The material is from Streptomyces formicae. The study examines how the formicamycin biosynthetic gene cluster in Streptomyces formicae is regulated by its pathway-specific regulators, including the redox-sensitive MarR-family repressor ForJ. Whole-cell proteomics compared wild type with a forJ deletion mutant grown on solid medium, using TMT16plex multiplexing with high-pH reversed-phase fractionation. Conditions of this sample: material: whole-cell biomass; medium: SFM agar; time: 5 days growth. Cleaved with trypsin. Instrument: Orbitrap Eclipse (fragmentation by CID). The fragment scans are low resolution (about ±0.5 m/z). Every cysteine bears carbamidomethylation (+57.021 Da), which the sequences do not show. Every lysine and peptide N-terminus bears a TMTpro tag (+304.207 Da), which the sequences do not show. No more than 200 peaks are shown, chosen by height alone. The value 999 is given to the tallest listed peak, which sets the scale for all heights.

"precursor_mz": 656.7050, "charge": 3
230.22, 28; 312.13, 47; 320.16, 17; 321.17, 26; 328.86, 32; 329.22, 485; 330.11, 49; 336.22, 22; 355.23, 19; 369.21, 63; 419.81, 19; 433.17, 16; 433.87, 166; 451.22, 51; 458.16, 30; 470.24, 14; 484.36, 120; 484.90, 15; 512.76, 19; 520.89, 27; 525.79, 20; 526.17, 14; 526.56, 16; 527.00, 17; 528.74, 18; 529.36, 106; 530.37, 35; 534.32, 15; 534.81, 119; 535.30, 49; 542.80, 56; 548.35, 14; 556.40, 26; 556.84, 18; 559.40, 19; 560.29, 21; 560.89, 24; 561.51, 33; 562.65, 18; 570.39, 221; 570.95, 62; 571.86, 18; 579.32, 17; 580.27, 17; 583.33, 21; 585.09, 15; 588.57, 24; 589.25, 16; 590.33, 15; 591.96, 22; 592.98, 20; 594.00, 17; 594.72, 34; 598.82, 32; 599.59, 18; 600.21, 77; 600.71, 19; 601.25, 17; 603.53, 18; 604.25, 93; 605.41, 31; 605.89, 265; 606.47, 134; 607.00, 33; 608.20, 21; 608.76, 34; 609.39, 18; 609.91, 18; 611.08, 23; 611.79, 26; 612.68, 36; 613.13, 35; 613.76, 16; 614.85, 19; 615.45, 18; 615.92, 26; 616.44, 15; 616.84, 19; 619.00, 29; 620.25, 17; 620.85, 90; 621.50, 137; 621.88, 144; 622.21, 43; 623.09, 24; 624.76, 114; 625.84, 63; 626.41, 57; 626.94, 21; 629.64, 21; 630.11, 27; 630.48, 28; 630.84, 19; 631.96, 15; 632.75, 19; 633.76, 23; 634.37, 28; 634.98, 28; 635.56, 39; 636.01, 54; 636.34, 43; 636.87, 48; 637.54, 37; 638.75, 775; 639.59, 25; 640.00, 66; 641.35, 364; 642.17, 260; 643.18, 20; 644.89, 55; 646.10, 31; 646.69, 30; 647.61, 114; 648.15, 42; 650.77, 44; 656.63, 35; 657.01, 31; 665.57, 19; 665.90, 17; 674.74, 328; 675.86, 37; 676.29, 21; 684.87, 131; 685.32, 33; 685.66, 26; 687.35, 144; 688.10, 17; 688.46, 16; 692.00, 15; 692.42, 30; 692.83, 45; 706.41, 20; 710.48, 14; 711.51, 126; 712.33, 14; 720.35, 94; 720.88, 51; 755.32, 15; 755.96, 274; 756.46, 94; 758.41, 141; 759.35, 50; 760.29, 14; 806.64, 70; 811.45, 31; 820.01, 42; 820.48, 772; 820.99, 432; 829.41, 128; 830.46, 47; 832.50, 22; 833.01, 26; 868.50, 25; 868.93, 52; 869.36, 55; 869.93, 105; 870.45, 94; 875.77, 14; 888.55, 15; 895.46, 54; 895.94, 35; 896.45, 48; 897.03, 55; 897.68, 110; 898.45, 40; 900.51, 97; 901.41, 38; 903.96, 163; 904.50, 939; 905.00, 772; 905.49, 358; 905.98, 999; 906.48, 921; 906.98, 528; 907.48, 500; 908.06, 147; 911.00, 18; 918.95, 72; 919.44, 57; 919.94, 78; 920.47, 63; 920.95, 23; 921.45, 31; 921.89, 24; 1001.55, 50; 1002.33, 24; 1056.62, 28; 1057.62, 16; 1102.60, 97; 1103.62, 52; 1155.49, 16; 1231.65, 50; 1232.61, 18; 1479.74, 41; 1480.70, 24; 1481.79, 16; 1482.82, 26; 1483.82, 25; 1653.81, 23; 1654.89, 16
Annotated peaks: y(3) +PGR = 329.22 | y(4) +E = 458.16 | y(5) +A = 529.36 | y(6) +A = 600.21 | y(7) +S = 687.35 | y(8) +A = 758.41 | y(9) +A = 829.41 | y(10) +A = 900.51 | y(11) +T = 1001.55 | y(12) +T = 1102.60 | y(13) +E = 1231.65 | b(2)²⁺ +KE = 433.87 | b(3)²⁺ +T = 484.36 | b(4)²⁺ +T = 534.81 | b(5)²⁺ +A = 570.39 | b(6)²⁺ +A = 605.89 | b(7)²⁺ +A = 641.35 | b(8)²⁺ +S = 684.87 | b(9)²⁺ +A = 720.35 | b(10)²⁺ +A = 755.96 | b(11)²⁺ +E = 820.48 | b(13)²⁺ +PG = 897.68 | b(9)-H2O²⁺ = 711.51 | y(5) M+1 = 530.37 | y(8) M+1 = 759.35 | y(9) M+1 = 830.46 | y(10) M+1 = 901.41 | y(12) M+1 = 1103.62 | y(13) M+1 = 1232.61
Interpretation: KETTAAASAAEPGR
Confidence: very high
Chemical formula: C71[13C]14H144N20[15N]4O28
Calculated mass: 1967.0933 Da
Intensity explained: 26%
Cleavages seen: 12 of 13
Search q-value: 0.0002
Protein match: Transmembrane protein (KY5_2183, A0A291Q645)
Position in protein: 4-17
Measured neutral mass: 1967.093 Da
Order not fixed by the main ion series: P12-G13